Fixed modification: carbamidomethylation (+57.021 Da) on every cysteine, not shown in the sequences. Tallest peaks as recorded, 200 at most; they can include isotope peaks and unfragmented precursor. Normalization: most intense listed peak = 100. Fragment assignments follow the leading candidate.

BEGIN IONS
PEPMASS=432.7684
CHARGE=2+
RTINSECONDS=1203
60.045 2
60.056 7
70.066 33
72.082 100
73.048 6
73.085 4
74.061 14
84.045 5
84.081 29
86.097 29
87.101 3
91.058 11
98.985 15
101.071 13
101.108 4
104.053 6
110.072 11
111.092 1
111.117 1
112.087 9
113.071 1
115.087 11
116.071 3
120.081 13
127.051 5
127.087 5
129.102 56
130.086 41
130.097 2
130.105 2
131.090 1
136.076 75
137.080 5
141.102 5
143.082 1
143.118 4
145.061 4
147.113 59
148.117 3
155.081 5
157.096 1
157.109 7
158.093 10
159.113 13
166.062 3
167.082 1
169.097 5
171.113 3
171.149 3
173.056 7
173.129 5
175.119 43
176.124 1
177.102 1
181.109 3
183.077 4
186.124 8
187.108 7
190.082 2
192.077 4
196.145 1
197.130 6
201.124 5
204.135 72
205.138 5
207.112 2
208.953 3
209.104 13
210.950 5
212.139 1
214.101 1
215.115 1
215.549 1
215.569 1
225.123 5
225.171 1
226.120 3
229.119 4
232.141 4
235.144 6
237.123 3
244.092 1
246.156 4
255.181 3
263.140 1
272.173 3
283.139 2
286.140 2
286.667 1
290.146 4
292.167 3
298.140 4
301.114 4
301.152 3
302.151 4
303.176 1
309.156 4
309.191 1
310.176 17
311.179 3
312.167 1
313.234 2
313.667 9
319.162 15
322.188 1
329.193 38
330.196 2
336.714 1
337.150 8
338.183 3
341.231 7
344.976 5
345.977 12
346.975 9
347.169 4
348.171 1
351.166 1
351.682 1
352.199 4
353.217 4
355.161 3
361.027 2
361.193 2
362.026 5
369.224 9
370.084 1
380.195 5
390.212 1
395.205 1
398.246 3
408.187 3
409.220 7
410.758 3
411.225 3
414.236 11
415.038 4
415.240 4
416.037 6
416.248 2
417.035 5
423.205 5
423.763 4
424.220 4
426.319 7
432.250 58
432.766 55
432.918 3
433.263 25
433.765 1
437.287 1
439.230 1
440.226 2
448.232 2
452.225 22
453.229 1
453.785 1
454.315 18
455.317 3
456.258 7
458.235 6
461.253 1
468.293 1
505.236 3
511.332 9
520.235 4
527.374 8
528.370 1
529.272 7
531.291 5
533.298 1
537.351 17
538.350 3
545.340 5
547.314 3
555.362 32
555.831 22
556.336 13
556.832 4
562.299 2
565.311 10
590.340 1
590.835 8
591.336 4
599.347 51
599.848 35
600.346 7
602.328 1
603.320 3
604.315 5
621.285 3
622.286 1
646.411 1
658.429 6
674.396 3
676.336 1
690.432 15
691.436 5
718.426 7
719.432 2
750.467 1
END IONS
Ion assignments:
y1	147.11
y2	310.18
y3	411.23
b3	341.23
b4	454.32
b5	555.36
b6	718.43
y1-H2O	129.10
y1-NH3	130.09
y2-H2O	292.17
b4-NH3	437.29
b5-H2O	537.35
a3	313.23
a4	426.32
a6	690.43
precursor-H2O²⁺	423.76
imm(T)	74.06
imm(K-NH3)	84.08
imm(L/I)	86.10
imm(K)	101.11
imm(R-NH3)	112.09
imm(Y)	136.08
imm(L/I) iso1	87.10
y1-H2O iso1	130.11
y1-NH3 iso1	131.09
imm(Y) iso1	137.08
y1 iso1	148.12
y2 iso1	311.18
b4 iso1	455.32
b5-H2O iso1	538.35
a6 iso1	691.44
b6 iso1	719.43
Shortlist: {"RAILTYK": 0.98}
Monoisotopic mass: 863.5229 Da; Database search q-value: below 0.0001; Source protein: Secreted protein (FRAAL6477, Q0RBT4); Location: 95-101; Measured neutral mass: 863.522 Da

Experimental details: Sample: Frankia alni ACN14a. Experimental condition: strain: ACN14a. The peptides result from digestion with trypsin. Recorded on Q Exactive.